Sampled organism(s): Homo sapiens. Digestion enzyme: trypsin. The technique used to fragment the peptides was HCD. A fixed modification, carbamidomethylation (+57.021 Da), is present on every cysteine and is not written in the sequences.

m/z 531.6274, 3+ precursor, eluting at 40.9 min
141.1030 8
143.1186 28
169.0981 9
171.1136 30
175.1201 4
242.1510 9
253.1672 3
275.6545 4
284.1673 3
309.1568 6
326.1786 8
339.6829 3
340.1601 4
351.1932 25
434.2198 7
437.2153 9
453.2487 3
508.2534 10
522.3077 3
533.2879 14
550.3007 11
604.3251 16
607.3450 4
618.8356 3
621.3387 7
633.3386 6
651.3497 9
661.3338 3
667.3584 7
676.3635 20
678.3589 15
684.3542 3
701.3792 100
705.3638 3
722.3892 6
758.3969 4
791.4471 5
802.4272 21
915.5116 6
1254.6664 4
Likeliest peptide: AVAPPNQLTPAVQMR
Assignment confidence: 0.99
Could also be: -
Mods: none; Elemental formula: C69H117N21O20S; Theoretical neutral mass: 1591.8504 Da; Intensity explained: 86%; Bonds covered: 11 of 14; Species: Homo sapiens; Neutral mass: 1591.860 Da; Residues the ladder does not order: A1-V2, P5-N6, Q13-M14
Peak assignments: y6 at 701.3792; b2 at 171.1136; a2 at 143.1186; y6++ at 351.1932; y7 at 802.4272; y12++ at 676.3635; y5 at 604.3251; b7 at 678.3589; y4 at 533.2879; b6 at 550.3007; internal PPNQLT at 651.3497; internal PPNQ at 437.2153; internal AP at 169.0981; b3 at 242.1510; internal AP-CO at 141.1030; y12-H2O++ at 667.3584; y3 at 434.2198; internal PPN at 309.1568; y8 at 915.5116; b8 at 791.4471; y11 at 1254.6664; internal PNQ at 340.1601; y1 at 175.1201; a6 at 522.3077; y11-H2O++ at 618.8356; y6-NH3 at 684.3542; internal PNQL at 453.2487; b7-NH3 at 661.3338